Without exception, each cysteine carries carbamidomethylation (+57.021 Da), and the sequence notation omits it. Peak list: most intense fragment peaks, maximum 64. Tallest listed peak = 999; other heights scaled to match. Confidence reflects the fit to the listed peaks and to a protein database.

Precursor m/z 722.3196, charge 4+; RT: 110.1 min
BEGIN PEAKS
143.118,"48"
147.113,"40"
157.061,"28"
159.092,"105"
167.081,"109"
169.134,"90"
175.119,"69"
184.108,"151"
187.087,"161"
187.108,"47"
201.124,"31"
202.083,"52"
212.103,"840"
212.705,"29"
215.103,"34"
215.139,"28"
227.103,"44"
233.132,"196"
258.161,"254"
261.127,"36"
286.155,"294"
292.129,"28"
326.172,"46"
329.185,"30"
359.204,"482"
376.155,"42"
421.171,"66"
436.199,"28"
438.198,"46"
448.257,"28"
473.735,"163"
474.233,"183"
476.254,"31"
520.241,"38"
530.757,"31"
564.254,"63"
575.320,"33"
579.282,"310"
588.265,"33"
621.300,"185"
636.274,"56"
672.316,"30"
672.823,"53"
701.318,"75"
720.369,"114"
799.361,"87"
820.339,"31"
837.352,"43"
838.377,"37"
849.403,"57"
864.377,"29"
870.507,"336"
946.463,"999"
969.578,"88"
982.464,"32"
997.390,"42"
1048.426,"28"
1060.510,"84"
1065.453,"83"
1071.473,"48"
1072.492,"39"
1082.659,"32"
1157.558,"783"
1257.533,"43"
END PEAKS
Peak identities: [(175.12, "y1 +R"), (436.20, "y3 +TC"), (564.25, "y4 +Q"), (701.32, "y5 +H"), (864.38, "y6 +Y"), (1065.45, "y8 +NS"), (820.34, "y12 2+"), (261.13, "b2 +M(ox)I"), (376.16, "b3 +D"), (1048.43, "y8-NH3"), (233.13, "a2"), (159.09, "imm W")]
Sequences that fit: {"M(ox)IDVDALTDKECDWLNSYHQTCR": 0.90}
Chemical formula: C120H184N34O43S3
Backbone bonds with an ion: 9 of 22
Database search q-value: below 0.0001
Measured neutral mass: 2885.249 Da
Further peaks fit a co-eluting peptide: VWPNPEVFDPSR, 2+, precursor 721.86. Ions: b2 286.16, y3 359.20, y4 474.23, y5 621.30, y6 720.37, y8 946.46, y9 1060.51, y10 1157.56

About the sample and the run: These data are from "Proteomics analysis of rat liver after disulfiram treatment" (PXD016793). Organism: Rattus norvegicus. Sample details: strain: Sprague-Dawley; material: liver; treatment: disulfiram; dose: 100 mg/kg body weight; medium: standard diet; time: 12 weeks. Protease used: trypsin. The mass spectrometer used was Q Exactive, with HCD as the fragmentation method.